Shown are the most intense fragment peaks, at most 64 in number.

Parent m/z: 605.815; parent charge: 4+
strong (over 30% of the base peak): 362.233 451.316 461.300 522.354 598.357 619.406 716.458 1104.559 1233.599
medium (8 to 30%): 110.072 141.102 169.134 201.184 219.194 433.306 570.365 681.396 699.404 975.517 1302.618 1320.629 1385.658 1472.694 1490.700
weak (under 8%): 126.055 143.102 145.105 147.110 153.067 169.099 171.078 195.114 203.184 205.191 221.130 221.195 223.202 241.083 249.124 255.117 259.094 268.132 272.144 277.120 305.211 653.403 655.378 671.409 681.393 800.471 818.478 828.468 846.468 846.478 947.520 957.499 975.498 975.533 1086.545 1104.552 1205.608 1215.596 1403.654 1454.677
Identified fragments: 110.072: immonium H; 249.124: int TF; 259.094: int EE; 305.211: intact tag; 362.233: b1; 433.306: a2; 451.316: y1; 461.300: b2; 522.354: y2; 570.365: a3; 598.357: b3; 619.406: y3; 671.409: a4; 681.396: b4-H2O; 699.404: b4; 716.458: y4; 818.478: a5; 828.468: b5-H2O; 846.478: b5; 947.520: a6; 957.499: b6-H2O; 975.517: b6; 1086.545: b7-H2O; 1104.559: b7; 1205.608: a8; 1215.596: b8-H2O; 1233.599: b8; 1302.618: b9-H2O; 1320.629: b9; 1403.654: b10-H2O; 1490.700: b11-H2O
Candidates: {"[+304.2054]-GVHTFEEESTSPVPPAK[+304.2054]": "firm, 99%"}
Mods: an iTRAQ 8-plex tag on the N-terminus and an iTRAQ 8-plex tag on K17; Molecular formula: C94[13C]14H170N26[15N]2O34; Calculated mass: 2419.2845 Da; Share of listed intensity explained: 75%; Order not shown by the fragments: T10-V13

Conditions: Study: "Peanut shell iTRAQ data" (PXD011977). Species sampled: Arachis hypogaea. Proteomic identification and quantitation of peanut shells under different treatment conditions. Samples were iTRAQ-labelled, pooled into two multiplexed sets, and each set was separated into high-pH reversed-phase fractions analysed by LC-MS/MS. The sample: run type: fraction series; material: shell; extract: high-pH reversed-phase peptide fraction; itraq channels: mixed treatment conditions. Proteins were proteolysed with trypsin. Mass spectrometer used: TripleTOF 5600.